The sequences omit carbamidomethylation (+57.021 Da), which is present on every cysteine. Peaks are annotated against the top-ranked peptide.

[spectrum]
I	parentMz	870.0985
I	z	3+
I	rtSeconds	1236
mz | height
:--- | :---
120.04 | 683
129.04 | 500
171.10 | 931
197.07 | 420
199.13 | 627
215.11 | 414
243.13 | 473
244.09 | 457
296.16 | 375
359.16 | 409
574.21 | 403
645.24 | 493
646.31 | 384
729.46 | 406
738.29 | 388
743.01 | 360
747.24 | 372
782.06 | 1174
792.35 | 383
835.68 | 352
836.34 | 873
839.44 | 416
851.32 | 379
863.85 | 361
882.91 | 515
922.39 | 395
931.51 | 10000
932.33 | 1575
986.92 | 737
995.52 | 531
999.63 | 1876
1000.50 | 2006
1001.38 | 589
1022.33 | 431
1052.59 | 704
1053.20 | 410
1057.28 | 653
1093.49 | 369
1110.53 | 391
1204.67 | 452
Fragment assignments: y3 +PSR = 359.16 | y8 = 792.35 | y13²⁺ = 645.24 | y15²⁺ +SV = 738.29 | y16²⁺ +S = 782.06 | y17²⁺ +D = 839.44 | y18²⁺ +S = 882.91 | y20²⁺ +QP = 995.52 | y21²⁺ +N = 1052.59 | b2 +EL = 243.13 | b6 = 747.24 | a2 = 215.11 | y3-H2O²⁺ or y5-NH3³⁺ = 171.10 | b8 or y19²⁺ = 931.51 | Imm-F = 120.04
Possible peptides: {"ELFDNQPSDSSVAAQARPPAPAPSR": "very high"}
Molecular formula: C111H174N34O39 | Precursor error: +2.3 ppm | Intensity explained: 53% | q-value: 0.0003 | Protein match: Anillin (scra, Q9V4P1) | Position in protein: 491-515 | Taxon: Drosophila melanogaster | Observed mass: 2607.274 Da | Order taken from the database: E1-L2, F3-D4, S11-V12, A13-R17, P18-A22, P23-R25

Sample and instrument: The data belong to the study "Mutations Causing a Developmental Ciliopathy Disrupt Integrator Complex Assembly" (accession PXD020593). Species listed for the study: Drosophila melanogaster and Homo sapiens. The sample was digested using trypsin. Data were collected on Orbitrap Fusion. MS2 resolution: low (0.5 m/z tolerance).